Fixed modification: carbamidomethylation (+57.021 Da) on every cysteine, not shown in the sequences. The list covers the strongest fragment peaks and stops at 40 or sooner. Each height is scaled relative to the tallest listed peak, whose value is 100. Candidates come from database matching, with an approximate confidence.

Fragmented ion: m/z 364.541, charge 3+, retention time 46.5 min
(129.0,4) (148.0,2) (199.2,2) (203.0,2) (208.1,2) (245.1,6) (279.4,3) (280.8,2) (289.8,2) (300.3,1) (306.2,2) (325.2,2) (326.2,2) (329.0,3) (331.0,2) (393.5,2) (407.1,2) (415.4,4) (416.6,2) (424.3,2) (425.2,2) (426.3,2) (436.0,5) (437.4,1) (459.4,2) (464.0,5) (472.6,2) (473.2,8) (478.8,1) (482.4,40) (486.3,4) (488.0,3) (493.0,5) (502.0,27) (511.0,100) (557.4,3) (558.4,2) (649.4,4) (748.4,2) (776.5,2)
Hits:
- AGSKVYKLPE (0.99)
Formula: C50H82N12O15; Calculated mass: 1090.6023 Da; Share of listed intensity explained: 71%; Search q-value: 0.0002; Taxon: Schizosaccharomyces pombe; Neutral mass: 1090.601 Da; Order not fixed by the main ion series: S3-K4, K7-L8, P9-E10
Labelled peaks:
ion	m/z
y2	245.1
y4	486.3
y5	649.4
y5(2+)	325.2
y6	748.4
y8(2+)	482.4
y9(2+)	511.0
b2	129.0
b8(2+)	424.3
y9-H2O(2+)	502.0

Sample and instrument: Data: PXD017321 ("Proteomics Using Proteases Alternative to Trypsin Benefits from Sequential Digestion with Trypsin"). The sample was taken from Schizosaccharomyces pombe OY26. The peptide ions were fragmented by CID; the mass spectrometer was LTQ Orbitrap Elite. Fragment tolerance: 0.5 m/z.